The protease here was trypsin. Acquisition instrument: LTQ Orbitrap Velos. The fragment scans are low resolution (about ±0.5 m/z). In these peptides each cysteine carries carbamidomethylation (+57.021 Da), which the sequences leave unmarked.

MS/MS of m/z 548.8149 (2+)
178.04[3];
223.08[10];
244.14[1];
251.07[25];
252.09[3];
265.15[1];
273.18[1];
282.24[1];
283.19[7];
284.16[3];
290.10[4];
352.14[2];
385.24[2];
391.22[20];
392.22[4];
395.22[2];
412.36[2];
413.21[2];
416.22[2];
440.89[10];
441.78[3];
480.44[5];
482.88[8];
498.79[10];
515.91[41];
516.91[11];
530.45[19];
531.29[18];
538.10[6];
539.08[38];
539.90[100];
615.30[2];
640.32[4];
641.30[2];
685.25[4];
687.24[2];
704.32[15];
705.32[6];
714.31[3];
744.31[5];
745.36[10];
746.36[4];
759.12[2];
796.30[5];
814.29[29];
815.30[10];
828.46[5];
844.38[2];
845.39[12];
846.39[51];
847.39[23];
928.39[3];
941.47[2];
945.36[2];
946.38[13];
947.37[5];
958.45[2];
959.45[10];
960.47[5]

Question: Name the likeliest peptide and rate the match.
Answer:
* HLTGEFEK(+4.03)K(+4.03) | 99%

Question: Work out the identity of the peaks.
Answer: y2 (283.19), y3 (412.36), y6 (745.36), y7 (846.39), y8 (959.45), y8^2 (480.44), b2 (251.07), b3 (352.14), b5 (538.10), b6 (685.25), b7 (814.29), b8 (946.38), y2-18 (265.15), y3-17 (395.22), y7-18 (828.46), y8-18 (941.47), b4-18 (391.22), b7-18 (796.30), b8-18 (928.39), a2 (223.08), parent-18^2 (539.90), b4-18+i (392.22), y6+i (746.36), b7+i (815.30), y7+i (847.39), b8+i (947.37), y8+i (960.47)

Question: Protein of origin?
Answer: GTP-binding nuclear protein Ran (RAN, P62826), residues 30 to 38.

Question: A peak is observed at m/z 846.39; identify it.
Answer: m/z: 846.39 | Ion: y7 | Description: the last 7 residues (TGEFEKK), charge 1+

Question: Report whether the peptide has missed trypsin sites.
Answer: Zero missed sites.